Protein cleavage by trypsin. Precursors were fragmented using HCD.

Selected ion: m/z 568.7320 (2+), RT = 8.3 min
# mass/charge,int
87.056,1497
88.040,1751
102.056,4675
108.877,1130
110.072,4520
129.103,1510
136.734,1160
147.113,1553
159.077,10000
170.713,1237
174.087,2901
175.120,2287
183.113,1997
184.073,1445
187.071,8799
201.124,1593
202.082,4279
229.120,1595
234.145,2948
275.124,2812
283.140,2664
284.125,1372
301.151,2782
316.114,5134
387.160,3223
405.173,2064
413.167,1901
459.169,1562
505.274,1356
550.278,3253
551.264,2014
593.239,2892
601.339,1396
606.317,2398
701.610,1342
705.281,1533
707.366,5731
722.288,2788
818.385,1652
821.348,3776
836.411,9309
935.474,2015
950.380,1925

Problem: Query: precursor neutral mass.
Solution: Multiplying (m/z − 1.00728) by 2 gives a neutral mass of 1135.449 Da.

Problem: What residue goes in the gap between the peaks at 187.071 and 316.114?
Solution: The spacing of 129.043 matches glutamate (E), whose residue mass is 129.043.

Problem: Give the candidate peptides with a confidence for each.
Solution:
1. DAEVEDEDSK - 99%

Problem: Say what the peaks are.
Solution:
147.113: y1
234.145: y2
593.239: y5
722.288: y6
821.348: y7
950.380: y8
187.071: b2
316.114: b3
129.103: y1-H2O
88.040: a1
159.077: a2
102.056: Imm-E

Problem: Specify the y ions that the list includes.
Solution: y1, y2, y5, y6, y7 and y8.

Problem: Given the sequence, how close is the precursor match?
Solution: Error -2.0 ppm vs. calculated m/z 568.7331.